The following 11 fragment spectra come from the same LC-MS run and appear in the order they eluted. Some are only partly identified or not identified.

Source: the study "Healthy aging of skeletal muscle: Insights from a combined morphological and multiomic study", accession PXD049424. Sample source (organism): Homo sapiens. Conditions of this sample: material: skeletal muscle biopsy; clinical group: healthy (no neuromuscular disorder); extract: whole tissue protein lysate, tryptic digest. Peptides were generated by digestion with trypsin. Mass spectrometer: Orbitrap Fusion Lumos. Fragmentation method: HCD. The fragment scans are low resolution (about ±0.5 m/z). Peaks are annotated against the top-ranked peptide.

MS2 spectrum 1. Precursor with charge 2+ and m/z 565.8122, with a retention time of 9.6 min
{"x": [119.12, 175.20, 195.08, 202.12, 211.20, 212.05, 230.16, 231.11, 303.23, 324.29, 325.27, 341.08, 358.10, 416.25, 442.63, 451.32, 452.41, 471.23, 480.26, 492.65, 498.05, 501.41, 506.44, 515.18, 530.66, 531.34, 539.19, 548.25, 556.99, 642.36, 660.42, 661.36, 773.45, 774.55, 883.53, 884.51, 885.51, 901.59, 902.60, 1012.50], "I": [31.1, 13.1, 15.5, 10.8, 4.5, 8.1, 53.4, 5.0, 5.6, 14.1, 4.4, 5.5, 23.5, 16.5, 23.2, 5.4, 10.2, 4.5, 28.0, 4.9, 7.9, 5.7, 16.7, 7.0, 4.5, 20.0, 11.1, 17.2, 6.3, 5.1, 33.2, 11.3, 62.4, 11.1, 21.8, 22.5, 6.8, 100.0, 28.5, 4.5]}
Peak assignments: 175.20 (y1) | 202.12 (a2) | 212.05 (b2-H2O) | 230.16 (b2) | 303.23 (y2) | 341.08 (b3-NH3) | 358.10 (b3) | 416.25 (y3) | 451.32 (y7++) | 471.23 (b4) | 506.44 (y8-H2O++) | 515.18 (y8++) | 531.34 (y4) | 556.99 (prec-H2O++) | 642.36 (y5-H2O) | 660.42 (y5) | 661.36 (y5 M+1) | 773.45 (y6) | 774.55 (y6 M+1) | 883.53 (y7-H2O) | 884.51 (y7-NH3) | 885.51 (y7-NH3 M+1) | 901.59 (y7) | 902.60 (y7 M+1) | 1012.50 (y8-NH3)
Match: TQQLEDLKR
Certainty: 0.99

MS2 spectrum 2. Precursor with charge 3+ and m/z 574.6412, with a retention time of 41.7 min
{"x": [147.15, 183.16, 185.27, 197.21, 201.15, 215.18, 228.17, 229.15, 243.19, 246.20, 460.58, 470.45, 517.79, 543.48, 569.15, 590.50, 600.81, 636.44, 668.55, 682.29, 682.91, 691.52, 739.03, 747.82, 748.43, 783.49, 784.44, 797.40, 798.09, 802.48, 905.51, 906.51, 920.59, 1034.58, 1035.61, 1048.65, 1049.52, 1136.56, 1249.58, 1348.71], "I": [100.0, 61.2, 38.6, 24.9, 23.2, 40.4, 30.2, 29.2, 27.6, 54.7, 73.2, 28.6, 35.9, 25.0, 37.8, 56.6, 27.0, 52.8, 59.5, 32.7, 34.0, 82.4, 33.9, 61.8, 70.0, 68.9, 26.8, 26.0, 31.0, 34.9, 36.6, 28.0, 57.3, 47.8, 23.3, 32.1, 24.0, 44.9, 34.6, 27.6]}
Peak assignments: 147.15 (y1) | 228.17 (b2) | 246.20 (y2) | 470.45 (b9++) | 543.48 (b5) | 590.50 (y11++) | 600.81 (b12++) | 636.44 (y6) | 682.29 (b13++) | 691.52 (y13++) | 739.03 (b14++) | 747.82 (y14++) | 783.49 (y7) | 784.44 (y7 M+1) | 797.40 (y15++) | 802.48 (b8) | 920.59 (y8) | 1048.65 (y10) | 1049.52 (y10 M+1)
Match: KVLSN[Deamidated]MGAHFGGYLVK
Certainty: 0.95

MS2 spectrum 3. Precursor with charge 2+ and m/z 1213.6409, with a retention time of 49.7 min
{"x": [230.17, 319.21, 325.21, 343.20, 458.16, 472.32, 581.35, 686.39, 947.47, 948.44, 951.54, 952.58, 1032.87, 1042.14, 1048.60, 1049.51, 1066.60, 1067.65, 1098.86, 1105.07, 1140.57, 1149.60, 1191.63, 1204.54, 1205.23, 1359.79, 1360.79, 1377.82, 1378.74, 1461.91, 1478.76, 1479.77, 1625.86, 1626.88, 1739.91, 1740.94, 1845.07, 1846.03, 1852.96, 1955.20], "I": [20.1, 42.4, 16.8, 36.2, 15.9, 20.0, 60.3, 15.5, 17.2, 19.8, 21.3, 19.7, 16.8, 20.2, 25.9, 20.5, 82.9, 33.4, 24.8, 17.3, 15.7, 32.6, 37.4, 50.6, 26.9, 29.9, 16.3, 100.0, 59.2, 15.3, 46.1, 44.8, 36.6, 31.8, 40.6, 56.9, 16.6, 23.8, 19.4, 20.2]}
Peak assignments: 230.17 (b2) | 319.21 (y3) | 325.21 (b3-H2O) | 343.20 (b3) | 472.32 (b4) | 581.35 (y5) | 686.39 (b6) | 947.47 (b8) | 951.54 (y8) | 1042.14 (y18++) | 1048.60 (b9) | 1066.60 (y9) | 1067.65 (y9 M+1) | 1098.86 (y19++) | 1140.57 (b20++) | 1204.54 (prec-H2O++) | 1359.79 (b12) | 1360.79 (b12 M+1) | 1377.82 (y12) | 1378.74 (y12 M+1) | 1478.76 (y13) | 1479.77 (y13 M+1) | 1625.86 (y14) | 1626.88 (y14 M+1) | 1739.91 (y15) | 1845.07 (b16) | 1852.96 (y16)
Match: TKIETLNFTPVDDRVDYVTAK isolated at M+1
Certainty: 0.95

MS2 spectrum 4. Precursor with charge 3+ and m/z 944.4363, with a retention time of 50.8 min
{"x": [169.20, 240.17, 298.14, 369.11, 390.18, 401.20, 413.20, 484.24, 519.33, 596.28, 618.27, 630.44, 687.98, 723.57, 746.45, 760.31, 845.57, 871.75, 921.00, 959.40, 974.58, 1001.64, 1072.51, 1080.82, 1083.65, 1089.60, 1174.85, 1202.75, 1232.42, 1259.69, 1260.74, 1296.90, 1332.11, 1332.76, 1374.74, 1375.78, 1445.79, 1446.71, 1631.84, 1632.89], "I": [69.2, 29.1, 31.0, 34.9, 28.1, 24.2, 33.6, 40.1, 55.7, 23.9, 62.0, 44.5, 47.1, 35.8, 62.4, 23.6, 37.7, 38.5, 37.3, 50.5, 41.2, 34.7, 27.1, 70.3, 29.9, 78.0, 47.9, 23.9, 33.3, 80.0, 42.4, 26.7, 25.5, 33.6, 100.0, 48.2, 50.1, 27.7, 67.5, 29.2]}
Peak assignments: 169.20 (b2) | 240.17 (b3) | 369.11 (b4) | 390.18 (y3) | 484.24 (b5) | 519.33 (y4) | 618.27 (y5) | 630.44 (y11++) | 687.98 (y12++) | 723.57 (y13++) | 746.45 (y6) | 845.57 (y7) | 871.75 (b18++ or y16-H2O++) | 959.40 (b10) | 974.58 (y8) | 1001.64 (y18++) | 1072.51 (b11) | 1080.82 (y20++) | 1089.60 (y9) | 1174.85 (y22++) | 1202.75 (y10) | 1232.42 (y23++) | 1259.69 (y11) | 1260.74 (y11 M+1) | 1296.90 (y24++) | 1332.11 (y25++) | 1374.74 (y12) | 1375.78 (y12 M+1) | 1445.79 (y13) | 1446.71 (y13 M+1) | 1631.84 (y15) | 1632.89 (y15 M+1)
Match: APAEDGMSAELQGEAN[Deamidated]GLDEVKVESQR
Certainty: 0.98

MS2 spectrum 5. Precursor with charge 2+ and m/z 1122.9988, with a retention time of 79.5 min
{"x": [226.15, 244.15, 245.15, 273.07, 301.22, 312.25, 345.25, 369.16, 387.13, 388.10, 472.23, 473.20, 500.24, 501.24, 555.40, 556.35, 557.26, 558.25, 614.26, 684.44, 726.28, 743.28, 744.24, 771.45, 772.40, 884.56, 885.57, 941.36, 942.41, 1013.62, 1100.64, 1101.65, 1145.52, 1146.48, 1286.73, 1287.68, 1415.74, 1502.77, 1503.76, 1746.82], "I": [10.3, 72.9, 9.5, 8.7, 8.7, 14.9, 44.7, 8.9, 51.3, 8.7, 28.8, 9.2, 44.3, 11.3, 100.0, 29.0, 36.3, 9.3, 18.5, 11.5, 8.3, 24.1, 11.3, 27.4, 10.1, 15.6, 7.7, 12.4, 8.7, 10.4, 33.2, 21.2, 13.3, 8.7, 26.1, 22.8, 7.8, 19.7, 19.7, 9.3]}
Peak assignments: 226.15 (y2-H2O) | 244.15 (y2) | 273.07 (b2) | 345.25 (y3) | 369.16 (b3-H2O) | 387.13 (b3) | 388.10 (b3 M+1) | 472.23 (a4) | 500.24 (b4) | 501.24 (b4 M+1) | 555.40 (y5) | 556.35 (y5 M+1) | 557.26 (b5) | 558.25 (b5 M+1) | 614.26 (b6) | 684.44 (y6) | 726.28 (b7-NH3) | 743.28 (b7) | 744.24 (b7 M+1) | 771.45 (y7) | 772.40 (y7 M+1) | 884.56 (y8) | 885.57 (y8 M+1) | 941.36 (b9-H2O) | 1013.62 (y9) | 1100.64 (y10) | 1101.65 (y10 M+1) | 1145.52 (b10) | 1146.48 (b10 M+1) | 1286.73 (y11) | 1287.68 (y11 M+1) | 1415.74 (y12) | 1502.77 (y13) | 1503.76 (y13 M+1)
Match: C[Pyro-carbamidomethyl]ENLGGESEWSEISEPITPK
Certainty: 0.75
Lower-ranked matches: anything else (0.25)

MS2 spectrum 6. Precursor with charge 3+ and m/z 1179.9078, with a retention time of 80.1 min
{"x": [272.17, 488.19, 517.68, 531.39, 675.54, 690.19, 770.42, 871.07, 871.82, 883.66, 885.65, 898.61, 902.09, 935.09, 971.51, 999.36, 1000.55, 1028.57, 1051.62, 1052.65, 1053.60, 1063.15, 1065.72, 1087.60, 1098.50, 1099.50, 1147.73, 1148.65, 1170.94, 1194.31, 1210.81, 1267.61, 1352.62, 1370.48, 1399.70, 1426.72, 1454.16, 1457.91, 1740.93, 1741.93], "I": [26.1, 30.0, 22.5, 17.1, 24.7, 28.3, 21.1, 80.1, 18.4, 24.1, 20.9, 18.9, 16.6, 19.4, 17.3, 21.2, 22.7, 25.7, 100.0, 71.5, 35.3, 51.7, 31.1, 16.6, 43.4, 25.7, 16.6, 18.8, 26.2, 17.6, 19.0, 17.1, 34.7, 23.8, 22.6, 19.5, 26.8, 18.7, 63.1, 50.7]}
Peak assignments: 272.17 (y2) | 770.42 (y7) | 871.07 (y17++) | 883.66 (y8) | 935.09 (y19++) | 971.51 (a10) | 999.36 (b10) | 1051.62 (y10) | 1052.65 (y10 M+1) | 1098.50 (b11) | 1099.50 (b11 M+1) | 1267.61 (b13-NH3) | 1426.72 (y14) | 1740.93 (y17) | 1741.93 (y17 M+1)
Match: AGPDVVEMEAVVSEPSAGAPGC[Carbamidomethyl]C[Carbamidomethyl]SGAPALGLTQVPR isolated at M+1
Certainty: 0.90

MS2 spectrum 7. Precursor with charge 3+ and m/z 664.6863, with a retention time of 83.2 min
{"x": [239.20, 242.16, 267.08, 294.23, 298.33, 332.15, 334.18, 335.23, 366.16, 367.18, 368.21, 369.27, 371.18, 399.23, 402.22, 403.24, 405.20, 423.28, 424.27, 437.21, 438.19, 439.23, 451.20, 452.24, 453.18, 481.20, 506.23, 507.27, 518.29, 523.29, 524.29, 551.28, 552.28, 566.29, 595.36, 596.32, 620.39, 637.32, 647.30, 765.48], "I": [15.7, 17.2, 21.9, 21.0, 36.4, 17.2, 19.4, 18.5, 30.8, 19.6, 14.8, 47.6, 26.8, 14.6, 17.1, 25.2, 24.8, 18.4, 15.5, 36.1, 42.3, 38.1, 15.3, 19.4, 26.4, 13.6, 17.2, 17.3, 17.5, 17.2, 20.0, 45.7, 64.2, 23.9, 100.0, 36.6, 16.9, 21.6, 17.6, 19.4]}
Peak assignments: 298.33 (y5++) | 369.27 (y3) | 399.23 (b4) | 438.19 (b5-H2O) | 506.23 (y10++) | 551.28 (b6-H2O) | 595.36 (y5) | 596.32 (y5 M+1) | 765.48 (y7)
Match: GLLDGLVN[Deamidated]GAASSAGIPEPPR
Certainty: 0.30
Lower-ranked matches: anything else (0.70)

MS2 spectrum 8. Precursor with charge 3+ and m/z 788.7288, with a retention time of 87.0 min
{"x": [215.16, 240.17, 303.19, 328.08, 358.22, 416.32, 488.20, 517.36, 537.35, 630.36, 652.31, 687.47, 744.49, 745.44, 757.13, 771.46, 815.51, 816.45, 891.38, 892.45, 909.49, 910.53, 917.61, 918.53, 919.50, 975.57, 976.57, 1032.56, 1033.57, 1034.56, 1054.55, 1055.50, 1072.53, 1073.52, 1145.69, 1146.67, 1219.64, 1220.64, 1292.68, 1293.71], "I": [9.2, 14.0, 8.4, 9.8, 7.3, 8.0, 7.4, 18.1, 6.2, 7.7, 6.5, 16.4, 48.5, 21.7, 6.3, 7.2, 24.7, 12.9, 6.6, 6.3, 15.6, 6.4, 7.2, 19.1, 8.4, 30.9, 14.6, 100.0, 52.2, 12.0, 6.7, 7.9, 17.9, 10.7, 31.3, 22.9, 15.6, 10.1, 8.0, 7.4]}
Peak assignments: 240.17 (b2-H2O) | 303.19 (y3) | 416.32 (y4) | 488.20 (y11++) | 517.36 (y5) | 630.36 (y6) | 687.47 (y7) | 744.49 (y8) | 745.44 (y8 M+1) | 815.51 (y9) | 816.45 (y9 M+1) | 891.38 (b8-H2O) | 909.49 (b8) | 910.53 (b8 M+1) | 918.53 (y10) | 919.50 (y10 M+1) | 975.57 (y11) | 976.57 (y11 M+1) | 1032.56 (y12) | 1033.57 (y12 M+1) | 1055.50 (b9-NH3) | 1072.53 (b9) | 1073.52 (b9 M+1) | 1145.69 (y13) | 1146.67 (y13 M+1) | 1219.64 (b10) | 1220.64 (b10 M+1) | 1292.68 (y14) | 1293.71 (y14 M+1)
Match: EKPDDPLNYFLGGCAGGLTLGAR
Certainty: 0.99

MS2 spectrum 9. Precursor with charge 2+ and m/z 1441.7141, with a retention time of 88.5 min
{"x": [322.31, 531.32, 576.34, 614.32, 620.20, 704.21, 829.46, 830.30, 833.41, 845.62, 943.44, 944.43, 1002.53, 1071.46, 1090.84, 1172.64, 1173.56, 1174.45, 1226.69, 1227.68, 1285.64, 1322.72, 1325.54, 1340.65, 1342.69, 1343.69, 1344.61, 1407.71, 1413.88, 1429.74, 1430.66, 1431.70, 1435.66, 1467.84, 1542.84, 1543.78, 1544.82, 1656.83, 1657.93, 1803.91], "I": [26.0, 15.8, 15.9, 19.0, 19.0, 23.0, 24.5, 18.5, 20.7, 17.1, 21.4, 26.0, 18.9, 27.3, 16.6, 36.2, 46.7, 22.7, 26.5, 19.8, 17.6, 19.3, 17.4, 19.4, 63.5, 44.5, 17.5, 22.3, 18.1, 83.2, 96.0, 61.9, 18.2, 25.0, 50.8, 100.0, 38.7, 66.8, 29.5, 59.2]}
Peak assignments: 322.31 (y2) | 614.32 (y4) | 620.20 (b6) | 829.46 (y6) | 833.41 (b8-NH3) | 943.44 (y7) | 1071.46 (y8) | 1172.64 (y9) | 1226.69 (b11) | 1227.68 (b11 M+1) | 1285.64 (y10) | 1322.72 (b12-NH3) | 1342.69 (y11) | 1343.69 (y11 M+1) | 1429.74 (y12) | 1542.84 (y13)
Match: ASFTNVTETQFIISGLTQNSQYEFR isolated at M+1
Certainty: 0.75
Lower-ranked matches: ASFTNVTETQFIISGLTQN[Deamidated]SQYEFR (0.10); anything else (0.15)
The 1 Da shift has two readings: isotope or deamidation.

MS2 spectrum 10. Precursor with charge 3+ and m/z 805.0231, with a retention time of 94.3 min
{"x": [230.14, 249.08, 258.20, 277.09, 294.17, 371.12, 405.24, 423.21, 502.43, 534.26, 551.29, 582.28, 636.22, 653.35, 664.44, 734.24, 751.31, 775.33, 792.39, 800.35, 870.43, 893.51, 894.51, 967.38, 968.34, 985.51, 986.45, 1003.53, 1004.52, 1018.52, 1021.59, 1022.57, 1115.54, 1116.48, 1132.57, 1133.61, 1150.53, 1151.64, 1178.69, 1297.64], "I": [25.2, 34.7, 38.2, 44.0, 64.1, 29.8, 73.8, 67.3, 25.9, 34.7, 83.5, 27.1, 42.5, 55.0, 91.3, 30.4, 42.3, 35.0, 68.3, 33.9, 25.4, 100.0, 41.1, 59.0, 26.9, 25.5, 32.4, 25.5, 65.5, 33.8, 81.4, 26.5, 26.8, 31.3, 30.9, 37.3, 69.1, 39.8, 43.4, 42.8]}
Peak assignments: 294.17 (y2) | 371.12 (b5) | 423.21 (y3) | 502.43 (y8-H2O++) | 551.29 (y4) | 653.35 (b8-H3PO4) | 664.44 (y5) | 734.24 (b8-NH3) | 751.31 (b8) | 792.39 (y6) | 800.35 (b9-H3PO4) | 870.43 (a9) | 893.51 (y7) | 894.51 (y7 M+1) | 985.51 (b10) | 1003.53 (y8-H2O) | 1021.59 (y8) | 1022.57 (y8 M+1) | 1116.48 (b11) | 1150.53 (y9) | 1151.64 (y9 M+1) | 1297.64 (y10)
Match: AGGANS[Phospho]NVFSMFEQTQIQEFK
Certainty: 0.95

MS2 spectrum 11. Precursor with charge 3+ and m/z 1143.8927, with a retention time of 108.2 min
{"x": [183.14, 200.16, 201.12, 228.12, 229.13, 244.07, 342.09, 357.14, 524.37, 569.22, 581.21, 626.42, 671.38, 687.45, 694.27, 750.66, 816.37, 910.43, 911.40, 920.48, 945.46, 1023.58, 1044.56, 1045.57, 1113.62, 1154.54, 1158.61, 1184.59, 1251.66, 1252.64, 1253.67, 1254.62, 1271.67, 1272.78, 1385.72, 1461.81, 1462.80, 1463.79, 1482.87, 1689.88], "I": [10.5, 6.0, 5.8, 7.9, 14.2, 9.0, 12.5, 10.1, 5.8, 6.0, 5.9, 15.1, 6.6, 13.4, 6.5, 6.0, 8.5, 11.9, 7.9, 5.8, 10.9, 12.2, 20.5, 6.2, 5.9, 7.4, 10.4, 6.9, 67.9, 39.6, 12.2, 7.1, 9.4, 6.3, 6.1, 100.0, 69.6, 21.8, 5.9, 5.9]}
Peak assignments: 581.21 (y5) | 626.42 (y11++) | 687.45 (b6) | 694.27 (y6) | 750.66 (b13++) | 816.37 (b7) | 910.43 (y8) | 911.40 (y8 M+1) | 945.46 (b8) | 1023.58 (y9) | 1044.56 (b9) | 1045.57 (b9 M+1) | 1154.54 (y10) | 1158.61 (b10) | 1184.59 (y21-H2O++) | 1251.66 (y11) | 1252.64 (y11 M+1) | 1271.67 (b11) | 1272.78 (b11 M+1) | 1385.72 (b12) | 1461.81 (y13) | 1462.80 (y13 M+1) | 1482.87 (b13-NH3) | 1689.88 (y15)
Match: SNDKELEEVNLNNIQDIPIPMLSELCEAMK
Certainty: 0.99